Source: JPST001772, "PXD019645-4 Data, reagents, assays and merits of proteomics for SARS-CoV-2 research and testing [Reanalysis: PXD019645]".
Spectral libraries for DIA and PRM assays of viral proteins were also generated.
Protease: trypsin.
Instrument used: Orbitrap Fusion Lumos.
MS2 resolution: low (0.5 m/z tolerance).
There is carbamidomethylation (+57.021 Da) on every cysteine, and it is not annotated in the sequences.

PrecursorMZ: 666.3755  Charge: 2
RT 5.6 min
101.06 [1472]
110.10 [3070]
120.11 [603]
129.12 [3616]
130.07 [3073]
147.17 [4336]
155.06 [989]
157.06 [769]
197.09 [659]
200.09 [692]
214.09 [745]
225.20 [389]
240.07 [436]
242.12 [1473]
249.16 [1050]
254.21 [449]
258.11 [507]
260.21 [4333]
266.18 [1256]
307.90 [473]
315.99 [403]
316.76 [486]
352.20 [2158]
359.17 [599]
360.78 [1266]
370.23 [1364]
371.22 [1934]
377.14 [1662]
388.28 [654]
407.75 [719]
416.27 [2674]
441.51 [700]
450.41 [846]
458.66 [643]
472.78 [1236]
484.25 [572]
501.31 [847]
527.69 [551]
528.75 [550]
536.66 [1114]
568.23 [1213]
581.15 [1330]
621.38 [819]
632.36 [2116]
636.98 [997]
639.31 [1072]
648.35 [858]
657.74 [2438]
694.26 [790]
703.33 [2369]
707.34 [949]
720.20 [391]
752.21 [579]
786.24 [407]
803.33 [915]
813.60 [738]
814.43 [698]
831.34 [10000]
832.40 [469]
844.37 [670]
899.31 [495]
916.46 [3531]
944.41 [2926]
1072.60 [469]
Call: RPYTNAQIQIK [99%]
Elemental formula: C59H98N18O17; Matched intensity: 50%; Bond coverage: 7 of 10; Measured neutral mass: 1330.736 Da
Labelled peaks: 129.12 -> a1+, 147.17 -> y1+, 242.12 -> y2-H2O+, 254.21 -> b2+, 260.21 -> y2+, 352.20 -> b6++, 370.23 -> y3-H2O+, 371.22 -> y3-NH3+, 388.28 -> y3+, 416.27 -> b7++, 472.78 -> b8++, 484.25 -> y4-NH3+, 501.31 -> y4+ or b4-NH3+, 632.36 -> b5+, 703.33 -> b6+, 813.60 -> b7-H2O+, 831.34 -> b7+, 832.40 -> b7+ M+1, 944.41 -> b8+, 1072.60 -> b9+